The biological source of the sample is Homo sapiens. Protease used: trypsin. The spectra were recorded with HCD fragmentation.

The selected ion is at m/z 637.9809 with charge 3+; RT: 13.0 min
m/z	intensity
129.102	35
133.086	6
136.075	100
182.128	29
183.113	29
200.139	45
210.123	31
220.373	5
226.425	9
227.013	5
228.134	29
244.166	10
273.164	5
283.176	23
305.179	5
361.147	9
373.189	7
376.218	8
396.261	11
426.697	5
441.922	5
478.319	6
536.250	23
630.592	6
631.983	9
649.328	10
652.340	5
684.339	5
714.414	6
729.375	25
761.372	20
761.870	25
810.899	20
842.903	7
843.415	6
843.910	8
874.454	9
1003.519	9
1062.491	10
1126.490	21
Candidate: QVYPGKITDNM(+15.99)LC(+57.02)AGTK
Match probability: 99%
Elemental formula: C81H134N22O27S2
Bonds covered: 8 of 16
Residues the ladder does not order: Q1-V2, P4-G5, K6-I7, T8-M11, G15-K17
Marked peaks: 129.102 [y1-H2O]; 136.075 [imm Y]; 200.139 [a2]; 210.123 [b2-H2O]; 228.134 [b2]; 283.176 [internal PGK]; 305.179 [y3]; 373.189 [b3-H2O]; 376.218 [y4]; 396.261 [internal PGKI]; 536.250 [y5]; 631.983 [precursor-H2O^3+]; 649.328 [y6]; 652.340 [y12-CH4SO^2+]; 684.339 [y12^2+]; 729.375 [y14-CH4SO^2+]; 761.372 [y14^2+]; 761.870 [y14^2+ M+1]; 810.899 [y15-CH4SO^2+]; 842.903 [y15^2+]; 1062.491 [y10-CH4SO]; 1126.490 [y10]